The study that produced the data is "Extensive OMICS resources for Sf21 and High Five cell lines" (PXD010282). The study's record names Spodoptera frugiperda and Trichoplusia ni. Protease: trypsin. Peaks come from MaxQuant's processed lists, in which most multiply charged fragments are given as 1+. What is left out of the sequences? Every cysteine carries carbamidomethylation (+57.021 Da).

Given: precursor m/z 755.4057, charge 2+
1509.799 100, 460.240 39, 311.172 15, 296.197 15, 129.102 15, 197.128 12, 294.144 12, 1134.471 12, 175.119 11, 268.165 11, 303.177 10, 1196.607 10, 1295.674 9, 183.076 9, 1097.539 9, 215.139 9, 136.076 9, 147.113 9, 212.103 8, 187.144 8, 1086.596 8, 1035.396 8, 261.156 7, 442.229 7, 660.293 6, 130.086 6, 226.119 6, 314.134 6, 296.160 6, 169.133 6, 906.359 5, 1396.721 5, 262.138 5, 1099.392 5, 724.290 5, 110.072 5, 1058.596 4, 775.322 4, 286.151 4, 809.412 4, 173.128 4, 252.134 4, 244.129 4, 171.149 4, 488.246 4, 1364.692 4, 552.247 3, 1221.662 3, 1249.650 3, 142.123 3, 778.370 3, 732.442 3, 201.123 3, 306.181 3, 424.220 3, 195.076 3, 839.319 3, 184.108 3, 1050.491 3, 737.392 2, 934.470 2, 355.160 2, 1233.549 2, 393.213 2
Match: LTVVYRPQEYNK, secure, 99%
Mods: none
Measured neutral mass: 1508.797 Da
Stretches of unproven order: P7-E9
Assignments:
  129.10 y(1)-H2O
  130.09 y(1)-NH3
  136.08 Y immonium
  147.11 y(1)
  187.14 a(2)
  197.13 b(2)-H2O
  215.14 b(2)
  244.13 y(2)-NH3
  261.16 y(2)
  296.20 b(3)-H2O
  355.16 int. PQE
  424.22 y(3)
  732.44 b(6)
  778.37 y(6)
  934.47 y(7)
  1058.60 a(9)
  1086.60 b(9)
  1097.54 y(8)
  1196.61 y(9)
  1221.66 a(10)
  1249.65 b(10)
  1295.67 y(10)
  1396.72 y(11)
  1509.80 precursor